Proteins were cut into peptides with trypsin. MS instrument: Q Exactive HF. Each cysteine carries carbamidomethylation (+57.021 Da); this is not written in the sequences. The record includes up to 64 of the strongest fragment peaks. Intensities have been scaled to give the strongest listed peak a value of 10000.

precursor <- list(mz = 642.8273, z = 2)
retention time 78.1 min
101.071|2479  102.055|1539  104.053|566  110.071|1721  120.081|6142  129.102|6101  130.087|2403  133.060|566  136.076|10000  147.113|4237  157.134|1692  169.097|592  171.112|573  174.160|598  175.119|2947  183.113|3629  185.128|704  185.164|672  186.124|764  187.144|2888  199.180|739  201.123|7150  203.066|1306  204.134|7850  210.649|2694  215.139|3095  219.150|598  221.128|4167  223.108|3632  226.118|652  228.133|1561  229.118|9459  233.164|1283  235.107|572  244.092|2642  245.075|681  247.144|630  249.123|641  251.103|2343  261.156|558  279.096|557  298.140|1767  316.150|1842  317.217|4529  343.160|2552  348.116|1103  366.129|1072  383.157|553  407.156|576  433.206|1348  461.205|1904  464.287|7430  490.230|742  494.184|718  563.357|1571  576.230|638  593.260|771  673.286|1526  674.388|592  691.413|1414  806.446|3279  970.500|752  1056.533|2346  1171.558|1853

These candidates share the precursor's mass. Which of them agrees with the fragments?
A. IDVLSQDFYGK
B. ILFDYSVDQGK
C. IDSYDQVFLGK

Answer: C
Counting the matched b and y ions gives 5 for A, 3 for B and 11 for C.

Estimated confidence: confident, 99%
Identified fragments: imm. Q at 101.071, imm. F at 120.081, y1-H2O at 129.102, y1-NH3 at 130.087, imm. Y at 136.076, y1 at 147.113, internal LG at 171.112, y2-H2O at 186.124, a2 at 201.123, internal DS at 203.066, y2 at 204.134, internal VF-CO at 219.150, internal SY-CO at 223.108, internal QV at 228.133, b2 at 229.118, internal FL-CO at 233.164, internal DQ at 244.092, internal VF at 247.144, internal SY at 251.103, internal FL at 261.156, internal YD at 279.096, b3-H2O at 298.140, b3 at 316.150, y3 at 317.217, internal DQV at 343.160, internal DSY-H2O at 348.116, internal DSY at 366.129, internal YDQ at 407.156, b4-H2O at 461.205, y4 at 464.287, internal DQVF at 490.230, internal SYDQ at 494.184, y5 at 563.357, b5-H2O at 576.230, y6-NH3 at 674.388, y6 at 691.413, y7 at 806.446, y9 at 1056.533, y10 at 1171.558